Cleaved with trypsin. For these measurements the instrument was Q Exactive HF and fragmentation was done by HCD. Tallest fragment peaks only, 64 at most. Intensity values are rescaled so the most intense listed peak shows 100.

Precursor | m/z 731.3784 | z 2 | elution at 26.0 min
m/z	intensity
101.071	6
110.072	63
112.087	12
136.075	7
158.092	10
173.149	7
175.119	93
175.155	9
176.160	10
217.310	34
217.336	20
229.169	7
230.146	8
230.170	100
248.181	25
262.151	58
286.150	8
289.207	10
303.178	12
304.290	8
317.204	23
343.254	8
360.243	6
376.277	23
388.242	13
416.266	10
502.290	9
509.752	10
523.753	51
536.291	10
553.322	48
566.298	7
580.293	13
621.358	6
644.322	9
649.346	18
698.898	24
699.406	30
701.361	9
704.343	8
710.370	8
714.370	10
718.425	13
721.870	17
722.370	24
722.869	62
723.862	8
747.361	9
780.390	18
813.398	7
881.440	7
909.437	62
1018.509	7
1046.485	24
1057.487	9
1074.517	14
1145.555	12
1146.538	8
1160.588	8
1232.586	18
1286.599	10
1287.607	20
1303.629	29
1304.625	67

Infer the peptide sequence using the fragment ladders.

Precursor (2+) at m/z 731.3784: neutral mass 1460.742 Da.

y fragments, read from the C-terminus, starting with one water and one proton (19.018):
y1 175.119: +156.101 = R
y2 303.178: +128.059 = Q
y3 416.266: +113.088 = L/I
y4 553.322: +137.056 = H
y6 813.398: +260.076 = tentatively E + M, order unknown
y8 1074.517: +261.119 = tentatively F + N, order unknown
y9 1145.555: +71.038 = A
Step from the final y ion to the whole peptide (MH+): 316.19 = S with the terminal +229.16

b ions read from the N-terminal end; the starting point is a proton (1.007):
b1 317.204: +316.197 = S with the terminal +229.16
b2 388.242: +71.038 = A
b3 502.290: +114.048 = N
b4 649.346: +147.056 = F
b5 780.390: +131.044 = M
b6 909.437: +129.047 = E
b7 1046.485: +137.048 = H
The gap from the last b ion to the whole peptide (MH+, less water) is 397.25, which corresponds to a gap, left open

Spectrum assigned to [+229.1629]-SANFMEHIQR (calc. 1460.740 Da). The mass differences alone cannot distinguish L from I.

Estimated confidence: 99%
Fragment matches:
230.17: cleaved tag
175.12: y(1)
110.07: imm. H
722.87: p-17^2
909.44: b(6)
523.75: b(7)^2
553.32: y(4)
722.37: p-18^2
1046.49: b(7)
317.20: b(1)
649.35: b(4)
780.39: b(5)
1074.52: y(8)
388.24: b(2)
580.29: b(8)^2
1145.56: y(9)
303.18: y(2)
112.09: imm. R-17
158.09: y(1)-17
536.29: y(4)-17
289.21: a(1)
416.27: y(3)
502.29: b(3)
1057.49: y(8)-17
644.32: b(9)^2
286.15: y(2)-17
813.40: y(6)
881.44: a(6)
360.24: a(2)
621.36: a(4)
101.07: imm. Q